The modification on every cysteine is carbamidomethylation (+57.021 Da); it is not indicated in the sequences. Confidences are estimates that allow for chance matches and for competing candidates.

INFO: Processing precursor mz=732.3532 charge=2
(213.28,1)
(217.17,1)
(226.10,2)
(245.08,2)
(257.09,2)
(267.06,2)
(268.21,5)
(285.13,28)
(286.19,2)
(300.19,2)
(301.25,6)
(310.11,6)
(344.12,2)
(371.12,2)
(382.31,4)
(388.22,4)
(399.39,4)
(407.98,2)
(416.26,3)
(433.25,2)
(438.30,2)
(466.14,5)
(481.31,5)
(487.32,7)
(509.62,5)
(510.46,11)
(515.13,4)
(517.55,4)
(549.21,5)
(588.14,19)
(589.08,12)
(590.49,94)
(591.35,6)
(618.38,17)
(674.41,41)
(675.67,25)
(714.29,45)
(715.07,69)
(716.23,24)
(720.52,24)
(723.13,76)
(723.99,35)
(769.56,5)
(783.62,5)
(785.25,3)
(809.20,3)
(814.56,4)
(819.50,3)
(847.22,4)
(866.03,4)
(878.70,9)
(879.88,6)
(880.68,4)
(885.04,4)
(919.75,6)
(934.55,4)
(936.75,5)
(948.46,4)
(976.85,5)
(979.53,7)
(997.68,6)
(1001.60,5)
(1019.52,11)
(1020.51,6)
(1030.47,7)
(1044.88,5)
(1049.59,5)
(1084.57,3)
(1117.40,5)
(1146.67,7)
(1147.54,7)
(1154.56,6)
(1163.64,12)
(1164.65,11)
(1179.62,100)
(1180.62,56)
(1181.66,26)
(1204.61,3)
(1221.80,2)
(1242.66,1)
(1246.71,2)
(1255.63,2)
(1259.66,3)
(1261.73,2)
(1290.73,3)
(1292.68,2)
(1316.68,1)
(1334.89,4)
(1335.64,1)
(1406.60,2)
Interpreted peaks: {"y3": 301.25, "y4": 487.32, "y6": 715.07, "y10": 1179.62, "y10^2+": 590.49, "y12^2+": 675.67, "b3": 285.13, "b4": 382.31, "b8": 878.70, "b10": 1163.64, "b3-H2O": 267.06, "b3-NH3": 268.21, "b6-H2O": 674.41, "b10-NH3": 1146.67, "b11-H2O": 1242.66, "a3": 257.09, "prec-H2O^2+": 723.13, "y6 13C": 716.23, "b8 13C": 879.88, "b10 13C": 1164.65, "y10 13C": 1180.62}
Possible sequences:
- NGIPYM[Oxidation]GEVWPGK: fairly high
Mods: oxidation on M6; Formula: C67H98N16O19S; Theoretical neutral mass: 1462.6915 Da; Error: +0.2 ppm; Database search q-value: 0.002; Observed mass: 1462.692 Da; Residues whose order the peaks leave open: G2-I3, Y5-G7, P11-K13

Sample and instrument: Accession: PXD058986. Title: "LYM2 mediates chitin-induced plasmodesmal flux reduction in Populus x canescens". The sample was sourced from Populus tremula x Populus alba. Sample conditions: strain: INRA 717-1B4; material: leaf; extract: chitin bead affinity pull-down, SDS-PAGE gel slice in-gel tryptic digest. Protease used: trypsin. Measured on LTQ Orbitrap Velos. Fragments were measured at unit resolution, so match them within 0.5 m/z.